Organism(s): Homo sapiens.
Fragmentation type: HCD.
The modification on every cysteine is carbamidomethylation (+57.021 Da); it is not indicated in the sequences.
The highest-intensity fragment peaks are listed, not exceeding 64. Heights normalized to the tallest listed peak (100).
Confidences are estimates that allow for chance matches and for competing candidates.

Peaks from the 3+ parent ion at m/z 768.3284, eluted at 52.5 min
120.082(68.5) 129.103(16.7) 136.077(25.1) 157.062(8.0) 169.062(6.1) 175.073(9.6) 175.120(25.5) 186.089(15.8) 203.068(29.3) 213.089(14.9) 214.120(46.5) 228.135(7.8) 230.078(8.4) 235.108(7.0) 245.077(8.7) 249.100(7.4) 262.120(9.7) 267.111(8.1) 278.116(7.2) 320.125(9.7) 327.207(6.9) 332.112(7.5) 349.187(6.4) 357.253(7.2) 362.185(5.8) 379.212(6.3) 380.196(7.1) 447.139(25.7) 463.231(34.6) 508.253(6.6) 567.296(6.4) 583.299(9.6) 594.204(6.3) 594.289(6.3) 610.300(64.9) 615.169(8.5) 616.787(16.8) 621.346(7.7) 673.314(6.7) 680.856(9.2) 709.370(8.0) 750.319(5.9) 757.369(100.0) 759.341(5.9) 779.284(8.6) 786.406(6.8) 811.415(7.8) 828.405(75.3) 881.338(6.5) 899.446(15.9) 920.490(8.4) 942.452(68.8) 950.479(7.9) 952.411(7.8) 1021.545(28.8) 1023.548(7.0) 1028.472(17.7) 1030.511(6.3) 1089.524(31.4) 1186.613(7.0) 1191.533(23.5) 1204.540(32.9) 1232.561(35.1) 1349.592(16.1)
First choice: SRFDFDSDEDFNAFFNSSR
Estimated probability: 90%
Chemical formula: C101H135N27O36 | Error: +3.1 ppm | Cleavages seen: 9 of 18 | Protein: Exportin-5 (XPO5, Q9HAV4) | Precursor neutral mass: 2301.963 Da
Peaks accounted for:
120.082(68.5)[imm F] 129.103(16.7)[?] 136.077(25.1)[?] 157.062(8.0)[internal SS-18] 169.062(6.1)[?] 175.073(9.6)[internal SS] 175.120(25.5)[y1] 186.089(15.8)[internal NA] 203.068(29.3)[internal DS] 213.089(14.9)[?] 214.120(46.5)[?] 228.135(7.8)[?] 230.078(8.4)[?] 235.108(7.0)[?] 245.077(8.7)[internal DE] 249.100(7.4)[?] 262.120(9.7)[internal FN] 267.111(8.1)[?] 278.116(7.2)[?] 320.125(9.7)[?] 327.207(6.9)[?] 332.112(7.5)[internal SDE] 349.187(6.4)[y3] 357.253(7.2)[?] 362.185(5.8)[?] 379.212(6.3)[?] 380.196(7.1)[?] 447.139(25.7)[internal DSDE] 463.231(34.6)[y4] 508.253(6.6)[?] 567.296(6.4)[?] 583.299(9.6)[?] 594.204(6.3)[?] 594.289(6.3)[?] 610.300(64.9)[y5] 615.169(8.5)[?] 616.787(16.8)[?] 621.346(7.7)[?] 673.314(6.7)[?] 680.856(9.2)[?] 709.370(8.0)[?] 750.319(5.9)[b6-18] 757.369(100.0)[y6] 759.341(5.9)[?] 779.284(8.6)[?] 786.406(6.8)[?] 811.415(7.8)[?] 828.405(75.3)[y7] 881.338(6.5)[?] 899.446(15.9)[?] 920.490(8.4)[?] 942.452(68.8)[y8] 950.479(7.9)[?] 952.411(7.8)[?] 1021.545(28.8)[?] 1023.548(7.0)[?] 1028.472(17.7)[?] 1030.511(6.3)[?] 1089.524(31.4)[y9] 1186.613(7.0)[?] 1191.533(23.5)[?] 1204.540(32.9)[y10] 1232.561(35.1)[?] 1349.592(16.1)[?]